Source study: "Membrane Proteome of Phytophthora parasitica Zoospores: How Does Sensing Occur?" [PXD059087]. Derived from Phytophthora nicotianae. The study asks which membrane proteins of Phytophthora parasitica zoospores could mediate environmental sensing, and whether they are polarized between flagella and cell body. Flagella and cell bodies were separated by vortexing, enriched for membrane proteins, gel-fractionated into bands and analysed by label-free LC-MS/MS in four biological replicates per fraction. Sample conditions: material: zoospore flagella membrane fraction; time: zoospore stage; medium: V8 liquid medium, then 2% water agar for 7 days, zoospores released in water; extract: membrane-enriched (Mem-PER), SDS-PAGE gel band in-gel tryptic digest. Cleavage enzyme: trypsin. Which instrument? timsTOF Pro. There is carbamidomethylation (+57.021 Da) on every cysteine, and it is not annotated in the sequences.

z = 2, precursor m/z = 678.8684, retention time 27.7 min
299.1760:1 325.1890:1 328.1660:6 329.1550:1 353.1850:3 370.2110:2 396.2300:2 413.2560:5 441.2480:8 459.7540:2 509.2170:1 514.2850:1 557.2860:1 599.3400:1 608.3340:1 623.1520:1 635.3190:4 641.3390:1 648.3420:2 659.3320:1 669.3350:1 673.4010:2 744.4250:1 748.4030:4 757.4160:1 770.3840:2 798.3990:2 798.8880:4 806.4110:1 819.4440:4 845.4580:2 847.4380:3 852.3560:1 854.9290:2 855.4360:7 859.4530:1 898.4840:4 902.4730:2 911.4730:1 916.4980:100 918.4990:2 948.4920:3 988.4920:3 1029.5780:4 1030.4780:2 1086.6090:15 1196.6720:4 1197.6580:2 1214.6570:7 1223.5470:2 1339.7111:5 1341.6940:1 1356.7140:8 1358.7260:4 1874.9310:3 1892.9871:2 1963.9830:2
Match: AAQGLPALCLNTK (confidence 0.99)
PTMs: only the fixed ones; Formula: C58H101N17O18S; Precursor error: -0.6 ppm; Explained intensity: 64%; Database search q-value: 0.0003; Order not shown by the fragments: C9-K13
Interpreted peaks: 635.3190 -> y5, 748.4030 -> y6, 819.4440 -> y7, 916.4980 -> y8, 1029.5780 -> y9, 1086.6090 -> y10, 1214.6570 -> y11, 328.1660 -> b4, 441.2480 -> b5, 898.4840 -> y8-18, 1196.6720 -> y11-18, 1197.6580 -> y11-17, 413.2560 -> a5, 370.2110 -> internal AQGL
Probably mixed in: AAAILGEHNAVEDANLDLAK, 3+, precursor 679.02. Ions: 744.4250 -> y7, 859.4530 -> y8, 948.4920 -> b10, 1892.9871 -> y18